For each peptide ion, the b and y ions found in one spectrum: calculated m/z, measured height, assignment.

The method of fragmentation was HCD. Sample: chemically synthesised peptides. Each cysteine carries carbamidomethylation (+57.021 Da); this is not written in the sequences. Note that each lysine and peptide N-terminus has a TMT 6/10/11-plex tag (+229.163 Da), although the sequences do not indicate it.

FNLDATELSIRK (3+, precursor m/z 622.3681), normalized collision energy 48
266.69	5	y2++
323.23	5	y3++
366.75	5	y4++
376.28	95	y1+
377.24	56	b1+
423.29	22	y5++
487.81	3	y6++
491.28	92	b2+
532.38	5	y2+
538.34	2	y7++
573.86	17	y8++
604.37	32	b3+
631.37	2	y9++
645.46	4	y3+
687.91	2	y10++
719.39	100	b4+
732.49	5	y4+
744.93	3	y11++
790.43	34	b5+
845.58	5	y5+
891.48	12	b6+
1020.52	10	b7+
1075.67	6	y7+
1133.60	3	b8+
1146.70	10	y8+
1261.73	6	y9+

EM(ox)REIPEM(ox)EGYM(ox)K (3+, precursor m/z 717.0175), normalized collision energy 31
262.16	9	y2++
331.68	13	b3++
343.69	13	y3++
359.21	45	b1+
372.20	7	y4++
376.28	71	y1+
396.20	56	b4++
436.72	5	y5++
452.74	64	b5++
501.27	7	b6++
506.25	5	b2+
510.24	16	y6++
523.31	53	y2+
565.79	100	b7++
623.29	84	y8++
639.31	25	b8++
662.35	15	b3+
679.83	5	y9++
686.37	38	y3+
703.83	60	b9++
732.34	24	b10++
743.40	80	y4+
791.39	20	b4+
813.87	31	b11++
822.40	18	y11++
872.44	36	y5+
895.92	24	y12++
904.48	44	b5+
1019.47	22	y6+
1130.57	11	b7+
1148.52	4	y7+
1245.57	24	y8+
1277.61	5	b8+
1358.65	5	y9+

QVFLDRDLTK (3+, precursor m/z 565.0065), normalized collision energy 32
120.08	5	imm. F
358.23	18	b1+
376.28	42	y1+
431.27	100	y5++
457.30	24	b2+
477.32	43	y2+
488.78	5	y6++
545.33	5	y7++
552.31	37	b7++
590.41	31	y3+
604.37	28	b3+
608.85	5	b8++
618.86	11	y8++
659.37	7	b9++
668.40	51	y9++
705.43	35	y4+
717.45	17	b4+
832.48	50	b5+

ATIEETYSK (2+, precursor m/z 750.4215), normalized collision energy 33
301.21	100	b1+
376.28	50	y1+
402.26	87	b2+
463.31	68	y2+
515.34	70	b3+
626.37	58	y3+
644.38	73	b4+
727.42	76	y4+
773.42	63	b5+
856.46	70	y5+
874.47	41	b6+
985.50	69	y6+
1037.54	23	b7+
1098.59	33	y7+
1124.57	15	b8+
1199.64	55	y8+

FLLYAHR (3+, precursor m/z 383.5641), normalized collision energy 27
156.59	7	y2++
175.12	21	y1+
192.11	8	y3++
273.64	17	y4++
312.18	25	y2+
330.18	2	y5++
377.24	44	b1+
383.21	80	y3+
490.32	100	b2+
546.28	69	y4+
603.41	57	b3+
659.36	6	y5+
766.47	6	b4+
837.51	1	b5+

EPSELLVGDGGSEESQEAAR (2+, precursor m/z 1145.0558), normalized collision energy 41
175.12	36	y1+
246.16	5	y2+
317.19	26	y3+
359.21	100	b1+
446.24	7	y4+
456.27	8	b2+
543.30	11	b3+
574.29	5	y5+
661.33	26	y6+
672.34	56	b4+
785.42	41	b5+
790.37	13	y7+
898.51	22	b6+
919.41	3	y8+
997.58	7	b7+
1006.44	2	y9+
1054.60	2	b8+
1063.47	3	y10+
1120.49	53	y11+
1169.63	5	b9+
1235.51	3	y12+
1292.53	12	y13+
1391.60	5	y14+
1504.69	3	y15+
1617.77	2	y16+

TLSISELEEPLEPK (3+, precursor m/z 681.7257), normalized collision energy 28
237.17	4	y2++
376.28	5	y1+
406.76	44	y5++
444.30	2	b2+
471.28	4	y6++
473.33	100	y2+
531.33	3	b3+
602.37	16	y3+
644.42	10	b4+
715.46	7	y4+
731.45	5	b5+
812.51	43	y5+
860.49	35	b6+
941.55	5	y6+
973.58	13	b7+
1070.59	2	y7+
1102.62	13	b8+
1231.66	36	b9+

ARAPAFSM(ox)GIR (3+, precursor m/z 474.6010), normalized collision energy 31
175.12	100	y1+
229.16	47	b2++
264.68	24	b3++
288.20	5	y2+
290.15	3	y5++
301.21	5	b1+
313.20	4	b4++
345.22	24	y3+
348.72	13	b5++
363.68	6	y6++
422.26	15	b6++
447.73	7	y8++
465.77	27	b7++
492.26	6	y4+
539.29	17	b8++
567.80	58	b9++
579.29	21	y5+
624.34	22	b10++
696.44	6	b5+
726.36	25	y6+
797.40	7	y7+
843.50	4	b6+
894.45	13	y8+
965.49	3	y9+
1134.59	4	b9+

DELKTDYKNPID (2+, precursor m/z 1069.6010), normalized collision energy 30
344.18	4	y3+
345.20	8	b1+
474.24	3	b2+
580.83	3	b6++
587.32	3	b3+
776.44	2	y9++
815.48	4	y5+
832.98	8	y10++
840.99	23	b8++
897.51	34	y11++
898.01	100	b9++
944.58	7	b4+
946.54	16	b10++
978.55	31	y6+
1003.08	46	b11++
1160.66	31	b6+
1194.62	5	y8+

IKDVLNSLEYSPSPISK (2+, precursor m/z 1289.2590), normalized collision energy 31
376.28	60	y1+
463.31	60	y2+
673.44	60	y4+
815.54	60	b3+
857.53	100	y6+
914.61	20	b4+
944.56	60	y7+
1027.69	20	b5+
1107.62	40	y8+
1118.14	20	y16++
1141.73	40	b6+
1236.67	20	y9+
1436.78	20	y11+
1470.89	20	b9+
1633.96	20	b10+
1720.99	20	b11+